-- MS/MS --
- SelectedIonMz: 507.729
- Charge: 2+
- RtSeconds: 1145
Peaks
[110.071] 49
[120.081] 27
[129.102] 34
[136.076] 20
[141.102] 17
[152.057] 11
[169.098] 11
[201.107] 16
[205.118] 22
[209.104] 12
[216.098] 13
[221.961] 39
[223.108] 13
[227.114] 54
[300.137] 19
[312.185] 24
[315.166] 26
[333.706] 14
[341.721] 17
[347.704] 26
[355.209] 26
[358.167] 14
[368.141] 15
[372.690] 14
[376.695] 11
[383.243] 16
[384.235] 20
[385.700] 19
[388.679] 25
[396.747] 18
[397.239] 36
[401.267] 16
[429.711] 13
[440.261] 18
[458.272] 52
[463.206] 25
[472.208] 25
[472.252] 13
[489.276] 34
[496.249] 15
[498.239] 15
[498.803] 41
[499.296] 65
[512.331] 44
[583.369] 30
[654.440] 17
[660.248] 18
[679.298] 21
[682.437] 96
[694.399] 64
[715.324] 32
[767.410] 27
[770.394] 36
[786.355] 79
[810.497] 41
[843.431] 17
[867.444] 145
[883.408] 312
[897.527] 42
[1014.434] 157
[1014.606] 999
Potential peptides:
1. MPANMDKHA, probability 99%
Modified residues: none | Elemental formula: C41H67N13O13S2 | Calculated mass: 1013.4423 Da | Share of listed intensity explained: 21% | Bond coverage: 6 of 8 | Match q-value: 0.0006 | From protein: Cytosolic purine 5'-nucleotidase (NT5C2, P49902) | Order taken from the database: N4-D6
Labelled peaks: imm H 110.071, a2 201.107, y2-H2O 209.104, y2 227.114, b3 300.137, y3 355.209, y6++ 358.167, b8++ 463.206, b6 660.248, y6 715.324, y7 786.355, y8 883.408

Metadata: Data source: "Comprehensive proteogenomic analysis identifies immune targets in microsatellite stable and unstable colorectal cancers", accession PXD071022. Species of origin: Homo sapiens. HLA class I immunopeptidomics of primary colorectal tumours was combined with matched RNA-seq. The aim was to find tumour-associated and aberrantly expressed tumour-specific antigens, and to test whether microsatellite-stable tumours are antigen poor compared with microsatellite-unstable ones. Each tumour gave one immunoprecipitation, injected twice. Recorded for this sample: material: primary tumor tissue (colon); clinical group: colorectal adenocarcinoma; extract: HLA class I peptides (W6/32 immunoprecipitation). Protease digestion: not performed. Tandem mass spectra were obtained on Orbitrap Ascend.